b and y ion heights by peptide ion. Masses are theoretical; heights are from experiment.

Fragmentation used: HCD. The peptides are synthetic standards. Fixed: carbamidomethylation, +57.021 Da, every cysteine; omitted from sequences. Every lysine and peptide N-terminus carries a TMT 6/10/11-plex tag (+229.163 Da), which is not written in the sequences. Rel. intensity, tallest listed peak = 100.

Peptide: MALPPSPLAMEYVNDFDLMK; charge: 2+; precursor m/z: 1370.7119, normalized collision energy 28
361.211 <4>[b1] 376.276 <6>[y1] 432.248 <18>[b2] 507.316 <3>[y2] 545.332 <100>[b3] 620.400 <12>[y3] 642.385 <5>[b4] 735.427 <2>[y4] 826.469 <7>[b6] 882.496 <8>[y5]
957.981 <1>[y14 2+] 997.523 <2>[y6] 1036.606 <2>[b8] 1098.550 <62>[y17 2+] 1107.643 <2>[b9] 1111.566 <4>[y7] 1155.092 <3>[y18 2+] 1210.634 <2>[y8] 1238.684 <2>[b10] 1367.726 <2>[b11]
1373.697 <3>[y9] 1502.740 <1>[y10] 1633.780 <1>[y11] 1914.954 <2>[y14]

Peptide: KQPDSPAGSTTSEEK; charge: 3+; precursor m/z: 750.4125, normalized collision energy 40
294.218 <8>[b1 2+] 358.247 <20>[b2 2+] 376.276 <28>[y1] 406.773 <2>[b3 2+] 464.287 <100>[b4 2+] 505.318 <20>[y2] 507.803 <18>[b5 2+] 556.329 <6>[b6 2+] 587.428 <20>[b1] 591.848 <9>[b7 2+]
620.359 <9>[b8 2+] 634.361 <12>[y3] 663.875 <3>[b9 2+] 714.398 <1>[b10 2+] 715.487 <13>[b2] 721.393 <22>[y4] 822.441 <14>[y5] 923.488 <8>[y6] 927.566 <17>[b4] 937.481 <1>[b14 2+]
1010.520 <5>[y7] 1014.598 <5>[b5] 1067.542 <10>[y8] 1138.579 <4>[y9] 1235.632 <5>[y10] 1239.710 <2>[b8] 1322.664 <5>[y11]

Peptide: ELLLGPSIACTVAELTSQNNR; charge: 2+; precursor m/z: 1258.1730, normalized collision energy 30
175.119 <7>[y1] 289.162 <2>[y2] 359.213 <21>[b1] 403.205 <4>[y3] 472.297 <35>[b2] 531.263 <4>[y4] 585.381 <75>[b3] 618.295 <8>[y5] 698.465 <100>[b4] 719.343 <11>[y6]
755.486 <61>[b5] 832.427 <18>[y7] 880.933 <3>[y16 2+] 909.444 <3>[y17 2+] 939.571 <7>[b7] 961.470 <10>[y8] 965.986 <3>[y18 2+] 1032.507 <19>[y9] 1052.655 <18>[b8] 1079.070 <3>[y20 2+]
1123.692 <11>[b9] 1131.575 <7>[y10] 1232.623 <9>[y11] 1283.723 <5>[b10] 1384.771 <4>[b11] 1392.654 <15>[y12] 1463.691 <28>[y13] 1483.839 <11>[b12] 1554.876 <7>[b13] 1576.775 <6>[y14]
1663.807 <3>[y15] 1683.919 <8>[b14] 1760.860 <37>[y16] 1797.003 <6>[b15] 1817.881 <64>[y17] 1930.965 <18>[y18]

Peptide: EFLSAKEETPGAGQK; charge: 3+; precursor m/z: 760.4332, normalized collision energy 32
359.213 <27>[b1] 376.276 <22>[y1] 393.737 <25>[y6 2+] 444.261 <4>[y7 2+] 504.334 <6>[y2] 506.281 <17>[b2] 561.356 <19>[y3] 567.850 <18>[b6 2+] 619.365 <19>[b3] 632.371 <33>[b7 2+]
689.414 <16>[y5] 696.892 <77>[b8 2+] 706.397 <10>[b4] 747.416 <93>[b9 2+] 751.933 <12>[y10 2+] 777.434 <5>[b5] 786.467 <100>[y6] 787.451 <40>[y11 2+] 795.943 <3>[b10 2+] 824.453 <11>[b11 2+]
830.967 <25>[y12 2+] 859.972 <14>[b12 2+] 887.515 <41>[y7] 952.512 <15>[b14 2+] 961.043 <36>[y14 2+] 1016.557 <16>[y8] 1145.600 <7>[y9] 1263.735 <2>[b7] 1392.777 <6>[b8] 1493.825 <7>[b9]

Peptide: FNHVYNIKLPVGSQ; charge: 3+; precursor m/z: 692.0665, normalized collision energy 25
147.076 <16>[y1] 234.108 <5>[y2] 291.130 <5>[y3] 314.674 <21>[b3 2+] 364.208 <32>[b4 2+] 445.740 <16>[b5 2+] 487.251 <74>[y5] 502.761 <26>[b6 2+] 559.303 <16>[b7 2+] 600.335 <21>[y6]
628.340 <16>[b3] 674.395 <5>[y10 2+] 727.409 <5>[b4] 737.932 <53>[b8 2+] 794.474 <100>[b9 2+] 892.535 <5>[b11 2+] 957.593 <11>[y7] 964.562 <5>[b13 2+] 1184.720 <5>[y9] 1347.783 <5>[y10]

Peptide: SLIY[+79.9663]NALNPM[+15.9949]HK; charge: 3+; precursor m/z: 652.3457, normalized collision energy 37
257.171 <46>[y2 2+] 317.202 <13>[b1] 330.689 <19>[y3 2+] 376.276 <81>[y1] 379.215 <90>[y4 2+] 430.286 <31>[b2] 436.237 <12>[y5 2+] 492.779 <1>[y6 2+] 513.335 <100>[y2] 543.370 <81>[b3]
660.370 <8>[y3] 757.423 <26>[y4] 786.400 <20>[b4] 871.466 <5>[y5] 900.443 <46>[b5] 971.480 <60>[b6] 1084.564 <16>[b7] 1198.607 <20>[b8]

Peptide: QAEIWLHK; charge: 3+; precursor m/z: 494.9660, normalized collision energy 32
257.171 <78>[y2 2+] 313.713 <17>[y3 2+] 358.229 <5>[b1] 376.276 <56>[y1] 406.753 <8>[y4 2+] 463.295 <4>[y5 2+] 513.335 <100>[y2] 554.311 <3>[b7 2+] 558.308 <57>[b3] 626.419 <30>[y3]
671.393 <92>[b4] 812.498 <8>[y4] 857.472 <47>[b5] 970.556 <19>[b6]

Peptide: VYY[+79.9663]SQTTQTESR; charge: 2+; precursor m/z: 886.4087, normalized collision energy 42
175.119 <46>[y1] 262.151 <87>[y2] 329.239 <100>[b1] 391.194 <13>[y3] 492.241 <11>[y4] 492.302 <52>[b2] 620.300 <13>[y5] 721.348 <17>[y6] 735.332 <22>[b3] 822.395 <23>[y7]
950.422 <21>[b5] 1037.486 <14>[y9] 1051.470 <2>[b6] 1443.579 <6>[y11] 1597.698 <4>[b11]

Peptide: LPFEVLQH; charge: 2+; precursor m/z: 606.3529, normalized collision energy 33
156.077 <100>[y1] 284.135 <12>[y2] 343.254 <33>[b1] 397.219 <9>[y3] 496.288 <3>[y4] 587.375 <5>[b3] 716.418 <41>[b4] 815.486 <48>[b5] 869.452 <6>[y7] 928.570 <35>[b6]
1056.629 <30>[b7]

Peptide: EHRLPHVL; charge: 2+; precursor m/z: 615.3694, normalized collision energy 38
132.102 <2>[y1] 231.170 <7>[y2] 359.213 <20>[b1] 368.229 <10>[y3] 383.232 <6>[b4 2+] 431.758 <5>[b5 2+] 465.282 <20>[y4] 496.272 <6>[b2] 500.288 <100>[b6 2+] 549.822 <38>[b7 2+]
578.366 <4>[y5] 652.373 <12>[b3] 734.467 <7>[y6] 765.457 <5>[b4] 871.526 <29>[y7] 999.569 <5>[b6]

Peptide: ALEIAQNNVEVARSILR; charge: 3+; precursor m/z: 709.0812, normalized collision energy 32
175.119 <100>[y1] 288.203 <6>[y2] 301.207 <41>[b1] 322.714 <1>[y5 2+] 358.232 <3>[y6 2+] 401.287 <5>[y3] 407.767 <31>[y7 2+] 414.291 <24>[b2] 472.288 <4>[y8 2+] 488.319 <21>[y4]
521.822 <7>[y9 2+] 543.334 <100>[b3] 578.844 <7>[y10 2+] 635.865 <8>[y11 2+] 644.420 <2>[y5] 656.418 <94>[b4] 699.894 <9>[y12 2+] 715.457 <2>[y6] 727.455 <77>[b5] 735.413 <21>[y13 2+]
791.955 <37>[y14 2+] 814.526 <10>[y7] 819.462 <10>[b13 2+] 855.514 <34>[b6] 856.476 <34>[y15 2+] 862.978 <17>[b14 2+] 913.018 <39>[y16 2+] 919.520 <29>[b15 2+] 943.568 <9>[y8] 969.557 <17>[b7]
976.062 <57>[b16 2+] 1042.637 <3>[y9] 1083.600 <15>[b8] 1156.680 <3>[y10] 1182.668 <5>[b9] 1270.723 <3>[y11] 1311.711 <8>[b10] 1398.781 <2>[y12] 1410.779 <3>[b11] 1469.818 <3>[y13]
1582.902 <2>[y14]

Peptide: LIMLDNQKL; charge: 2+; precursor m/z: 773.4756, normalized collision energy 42
343.254 <100>[b1] 456.338 <55>[b2] 489.360 <7>[y2] 587.379 <11>[b3] 617.418 <2>[y3] 700.463 <4>[b4] 731.461 <10>[y4] 815.490 <10>[b5] 846.488 <4>[y5] 929.533 <2>[b6]
959.572 <3>[y6] 1057.591 <1>[b7] 1090.613 <4>[y7] 1203.697 <3>[y8]

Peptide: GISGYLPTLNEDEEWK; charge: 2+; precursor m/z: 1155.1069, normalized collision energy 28
287.192 <3>[b1] 376.276 <19>[y1] 400.276 <17>[b2] 487.308 <10>[b3] 544.329 <7>[b4] 562.355 <20>[y2] 691.398 <8>[y3] 707.393 <34>[b5] 801.914 <2>[y11 2+] 820.477 <100>[b6]
917.529 <1>[b7] 935.467 <7>[y5] 1018.577 <4>[b8] 1064.510 <4>[y6] 1131.661 <7>[b9] 1178.553 <12>[y7] 1245.704 <2>[b10] 1291.637 <4>[y8] 1374.747 <3>[b11] 1392.684 <3>[y9]
1489.737 <61>[y10] 1602.821 <7>[y11] 1618.816 <2>[b13] 1747.859 <2>[b14] 1909.938 <2>[y14]